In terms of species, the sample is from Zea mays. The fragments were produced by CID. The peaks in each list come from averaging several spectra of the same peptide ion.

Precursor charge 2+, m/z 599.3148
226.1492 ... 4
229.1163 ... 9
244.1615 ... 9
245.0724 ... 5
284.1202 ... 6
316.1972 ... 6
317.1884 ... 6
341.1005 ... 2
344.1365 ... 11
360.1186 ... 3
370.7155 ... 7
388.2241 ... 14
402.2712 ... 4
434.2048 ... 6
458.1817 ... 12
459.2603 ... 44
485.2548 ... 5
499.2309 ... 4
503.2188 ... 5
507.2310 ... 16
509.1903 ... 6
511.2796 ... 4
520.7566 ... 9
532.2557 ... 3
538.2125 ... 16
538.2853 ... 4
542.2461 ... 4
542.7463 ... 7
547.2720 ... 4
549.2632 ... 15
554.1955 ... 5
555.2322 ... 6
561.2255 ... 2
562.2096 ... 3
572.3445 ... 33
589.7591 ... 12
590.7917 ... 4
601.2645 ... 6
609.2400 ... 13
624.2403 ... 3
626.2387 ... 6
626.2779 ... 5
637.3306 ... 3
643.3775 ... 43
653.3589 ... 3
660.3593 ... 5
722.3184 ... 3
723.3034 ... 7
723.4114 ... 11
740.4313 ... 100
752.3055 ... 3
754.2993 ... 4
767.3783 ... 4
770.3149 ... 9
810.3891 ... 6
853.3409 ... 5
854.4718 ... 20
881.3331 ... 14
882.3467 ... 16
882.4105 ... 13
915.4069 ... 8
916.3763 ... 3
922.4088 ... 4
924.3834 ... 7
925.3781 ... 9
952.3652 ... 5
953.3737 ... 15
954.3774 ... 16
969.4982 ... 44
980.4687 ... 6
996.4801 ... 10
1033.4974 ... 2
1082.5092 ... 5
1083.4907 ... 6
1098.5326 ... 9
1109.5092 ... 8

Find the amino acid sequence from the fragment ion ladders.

The neutral mass is 1196.615 Da for the 2+ precursor at m/z 599.3148.

The y ions, taken from the C-terminus, build up from water plus a proton (19.018):
y ion 317.1884: +298.1706 = a gap, left open
y ion 388.2241: +71.0357 = A
y ion 459.2603: +71.0362 = A
y ion 572.3445: +113.0842 = L/I
y ion 643.3775: +71.0330 = A
y ion 740.4313: +97.0538 = P
y ion 854.4718: +114.0405 = N
y ion 969.4982: +115.0264 = D
y ion 1098.5326: +129.0344 = E
Interval from the last y ion to the full peptide (MH+): 99.09 = V

b ladder from the N-terminus, baseline proton = 1.007:
b2 229.1163: +228.1090 = a gap consistent with D + L/I, or E + V, or M + P
b3 344.1365: +115.0202 = D
b4 458.1817: +114.0452 = N
b5 555.2322: +97.0505 = P
b6 626.2779: +71.0457 = A
b8 810.3891: +184.1112 = a gap consistent with A + L/I

Combined: VEDNPALAA[298.1706]. These steps give only the mass of each gap. Each L may be isoleucine.

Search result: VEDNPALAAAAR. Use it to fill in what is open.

298.1706 Da is AAR, whose residues add up to 298.175.
The peptide's calculated mass is 1196.615 Da.

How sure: 0.99
Labelled peaks:
b(2): 229.1163
int. ED: 245.0724
y(3): 317.1884
b(3): 344.1365
y(8)(2+): 370.7155
y(4): 388.2241
b(4): 458.1817
y(5): 459.2603
y(10)(2+): 485.2548
b(5)-17: 538.2125
b(5): 555.2322
y(6): 572.3445
precursor-17(2+): 590.7917
b(6)-17: 609.2400
b(6): 626.2779
y(7): 643.3775
b(7)-17: 722.3184
y(8)-17: 723.4114
y(8): 740.4313
b(8): 810.3891
y(9): 854.4718
y(10): 969.4982
y(11): 1098.5326